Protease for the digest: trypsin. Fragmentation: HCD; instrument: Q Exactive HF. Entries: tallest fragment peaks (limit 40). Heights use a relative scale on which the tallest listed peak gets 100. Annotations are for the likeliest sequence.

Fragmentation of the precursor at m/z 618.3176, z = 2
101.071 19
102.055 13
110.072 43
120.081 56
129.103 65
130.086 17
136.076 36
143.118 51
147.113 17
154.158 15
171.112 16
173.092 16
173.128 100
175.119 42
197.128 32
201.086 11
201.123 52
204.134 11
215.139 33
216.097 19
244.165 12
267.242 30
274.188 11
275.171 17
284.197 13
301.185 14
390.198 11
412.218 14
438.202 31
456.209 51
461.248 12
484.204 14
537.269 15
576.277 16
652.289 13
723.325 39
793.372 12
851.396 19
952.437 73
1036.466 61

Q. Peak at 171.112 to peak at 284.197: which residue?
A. The gap comes to 113.085. The residue that fits is leucine or isoleucine (L/I), residue mass 113.084.

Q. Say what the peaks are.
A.
ion	m/z
y1 +K	147.113
y2 +G	204.134
y3 +A	275.171
y4 +D	390.198
y5 +F	537.269
y6 +D	652.289
y7 +A	723.325
y8 +Q	851.396
y9 +T	952.437
b2 +GL	171.112
b3 +I	284.197
y1-H2O	129.103
y1-NH3	130.086
a2	143.118
Imm-Q	101.071
Imm-F	120.081

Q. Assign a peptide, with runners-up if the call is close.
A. {"GLITQADFDAGK": 0.99}

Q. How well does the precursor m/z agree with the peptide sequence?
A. The theoretical m/z is 618.3170, which gives an error of +1.0 ppm.

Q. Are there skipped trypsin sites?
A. No missed sites.

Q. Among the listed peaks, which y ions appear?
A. y1, y2, y3, y4, y5, y6, y7, y8 and y9.

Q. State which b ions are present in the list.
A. b2 and b3.